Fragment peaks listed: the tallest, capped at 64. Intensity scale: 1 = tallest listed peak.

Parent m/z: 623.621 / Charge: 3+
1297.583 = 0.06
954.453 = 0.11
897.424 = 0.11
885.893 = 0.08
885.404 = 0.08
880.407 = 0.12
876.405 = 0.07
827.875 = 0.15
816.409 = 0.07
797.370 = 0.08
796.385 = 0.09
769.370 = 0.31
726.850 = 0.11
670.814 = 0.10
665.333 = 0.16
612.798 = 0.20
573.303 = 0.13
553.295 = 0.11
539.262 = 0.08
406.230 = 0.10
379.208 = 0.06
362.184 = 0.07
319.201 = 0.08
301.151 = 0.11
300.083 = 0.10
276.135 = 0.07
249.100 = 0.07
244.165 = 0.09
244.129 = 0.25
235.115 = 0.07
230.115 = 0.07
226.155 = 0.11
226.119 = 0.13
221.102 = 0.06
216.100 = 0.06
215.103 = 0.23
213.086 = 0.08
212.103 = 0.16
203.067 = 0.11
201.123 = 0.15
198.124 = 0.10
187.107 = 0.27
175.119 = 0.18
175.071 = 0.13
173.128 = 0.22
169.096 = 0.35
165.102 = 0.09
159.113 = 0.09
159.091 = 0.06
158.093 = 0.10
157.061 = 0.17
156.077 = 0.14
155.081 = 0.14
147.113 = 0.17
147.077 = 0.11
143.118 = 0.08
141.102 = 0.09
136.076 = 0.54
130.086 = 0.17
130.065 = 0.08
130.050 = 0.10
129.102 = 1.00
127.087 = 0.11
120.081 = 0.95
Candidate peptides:
  VDSDLDNRGTMGTQRGF (confidence 99%)
Molecular formula: C75H121N25O29S
Bond coverage: 9 of 16
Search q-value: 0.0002
Protein: Cell surface protein (CNMCM8927_004671, A0AAN5YEJ0)
Neutral mass: 1867.841 Da
Stretches of unproven order: S3-D4, L5-D6, N7-R8, G12-Q14, R15-F17
Identified fragments: 120.081: imm F | 187.107: a2 | 215.103: b2 | 362.184: y3-NH3 | 379.208: y3 | 612.798: y11++ | 665.333: y6 | 726.850: y13++ | 796.385: y7 | 827.875: y15++ | 876.405: y16-H2O++ | 880.407: y8-NH3 | 885.404: y16++ | 897.424: y8 | 954.453: y9

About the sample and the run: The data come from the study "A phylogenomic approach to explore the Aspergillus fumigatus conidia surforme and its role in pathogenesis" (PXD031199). Sample conditions: material: conidial surface peptides (trypsin shaving); medium: potato dextrose agar. The enzyme used for digestion was trypsin. The measurements were made on Q Exactive HF.